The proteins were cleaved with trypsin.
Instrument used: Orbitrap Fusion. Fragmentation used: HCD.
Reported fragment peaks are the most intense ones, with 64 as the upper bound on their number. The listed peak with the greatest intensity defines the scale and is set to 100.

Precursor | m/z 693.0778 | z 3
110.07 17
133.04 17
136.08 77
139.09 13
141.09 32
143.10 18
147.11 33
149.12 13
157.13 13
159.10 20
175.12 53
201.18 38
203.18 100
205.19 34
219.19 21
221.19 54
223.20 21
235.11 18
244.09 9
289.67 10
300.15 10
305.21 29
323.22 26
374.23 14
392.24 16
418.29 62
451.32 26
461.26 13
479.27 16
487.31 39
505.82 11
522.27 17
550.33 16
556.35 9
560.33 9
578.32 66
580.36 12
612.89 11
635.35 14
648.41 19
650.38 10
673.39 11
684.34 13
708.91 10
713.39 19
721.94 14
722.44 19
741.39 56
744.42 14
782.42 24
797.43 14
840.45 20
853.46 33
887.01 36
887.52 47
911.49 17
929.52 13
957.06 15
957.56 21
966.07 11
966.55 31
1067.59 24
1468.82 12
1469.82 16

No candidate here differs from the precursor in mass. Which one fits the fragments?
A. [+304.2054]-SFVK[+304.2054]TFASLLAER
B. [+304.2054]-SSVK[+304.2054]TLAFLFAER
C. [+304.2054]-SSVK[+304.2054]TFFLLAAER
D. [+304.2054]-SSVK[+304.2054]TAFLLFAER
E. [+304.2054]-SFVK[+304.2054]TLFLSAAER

B
Matching the b and y ions to the spectrum gives 2 for A, 14 for B, 7 for C, 10 for D and 2 for E.

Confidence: 99%
Labelled peaks: 175.12 (y_1+) | 392.24 (b_1+) | 461.26 (b_2-H2O+) | 479.27 (b_2+) | 505.82 (b_4++) | 522.27 (y_4+) | 556.35 (b_5++) | 560.33 (b_3-H2O+) | 612.89 (b_6++) | 635.35 (y_5+) | 648.41 (b_7++) | 721.94 (b_8++) | 722.44 (b_8++ isotope) | 782.42 (y_6+) | 853.46 (y_7+) | 966.55 (y_8+) | 1067.59 (y_9+)